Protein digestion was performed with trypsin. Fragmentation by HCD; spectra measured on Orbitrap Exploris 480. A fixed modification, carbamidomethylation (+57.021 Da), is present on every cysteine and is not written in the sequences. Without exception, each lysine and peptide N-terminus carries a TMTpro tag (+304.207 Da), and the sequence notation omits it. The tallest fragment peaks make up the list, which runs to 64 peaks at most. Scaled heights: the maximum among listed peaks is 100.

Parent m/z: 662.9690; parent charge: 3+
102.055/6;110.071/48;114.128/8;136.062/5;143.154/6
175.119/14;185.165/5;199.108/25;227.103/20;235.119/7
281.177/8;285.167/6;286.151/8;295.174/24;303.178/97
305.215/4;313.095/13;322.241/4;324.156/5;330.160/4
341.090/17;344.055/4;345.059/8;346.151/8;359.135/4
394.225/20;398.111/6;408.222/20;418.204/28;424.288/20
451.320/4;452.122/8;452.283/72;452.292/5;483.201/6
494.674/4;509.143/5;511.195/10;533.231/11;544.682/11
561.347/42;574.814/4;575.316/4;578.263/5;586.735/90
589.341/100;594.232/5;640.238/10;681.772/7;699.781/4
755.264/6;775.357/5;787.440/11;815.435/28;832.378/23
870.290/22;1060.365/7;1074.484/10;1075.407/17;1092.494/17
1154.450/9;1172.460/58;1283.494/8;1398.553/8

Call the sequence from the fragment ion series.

The 3+ precursor at m/z 662.9690 corresponds to a neutral mass of 1985.885 Da.

For the y series, read from the C-terminus and start from water plus a proton (19.018):
y1 175.119: +156.101 = R
y2 303.178: +128.059 = Q
y3 418.204: +115.026 = D
y4 533.231: +115.027 = D
y6 775.357: +242.126 = a gap that could be E + L/I
y7 832.378: +57.021 = G
y8 1075.407: +243.029 = Y(+79.97)
y9 1172.460: +97.053 = P
y11 1398.553: +226.093 = a gap that could be E + P
Subtract the last y ion from the whole peptide (MH+): 588.34 = a gap that could be F + H, after taking off the terminal +304.21

The b series goes from the N-terminus, and its starting value is a proton (1.007):
b1 452.283: +451.276 = F with the terminal +304.21
b2 589.341: +137.058 = H
b4 815.435: +226.094 = a gap that could be E + P

Reading, N- to C-terminus: FH<gap 226.094>PY[Phospho]G<gap 242.126>DDQR (unresolved stretches are given as masses).

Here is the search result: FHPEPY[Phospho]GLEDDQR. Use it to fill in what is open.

PE weighs 226.095, for the gap of 226.094.
LE weighs 242.127, for the gap of 242.126.
Whole peptide: calculated 1985.885 Da, measured 1985.885.

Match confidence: firm
Interpreted peaks:
mz,ion
102.055,imm(E)
110.071,imm(H)
175.119,y1
199.108,internal-PE-28
227.103,internal-PE
235.119,internal-HP
285.167,y2-18
286.151,y2-17
295.174,b2(2+)
303.178,y2
305.215,tag ion
313.095,internal-PY[Phospho]-28
324.156,internal-PEP
341.090,internal-PY[Phospho]
398.111,internal-PY[Phospho]G
408.222,b4(2+)
418.204,y3
424.288,a1
452.283,b1
511.195,internal-PY[Phospho]GL
533.231,y4
561.347,a2
578.263,b6(2+)
586.735,y9(2+)
589.341,b2
640.238,internal-PY[Phospho]GLE
699.781,y11(2+)
755.264,internal-PY[Phospho]GLED
775.357,y6
787.440,a4
815.435,b4
832.378,y7
1075.407,y8
1154.450,y9-18
1172.460,y9
1283.494,y10-18
1398.553,y11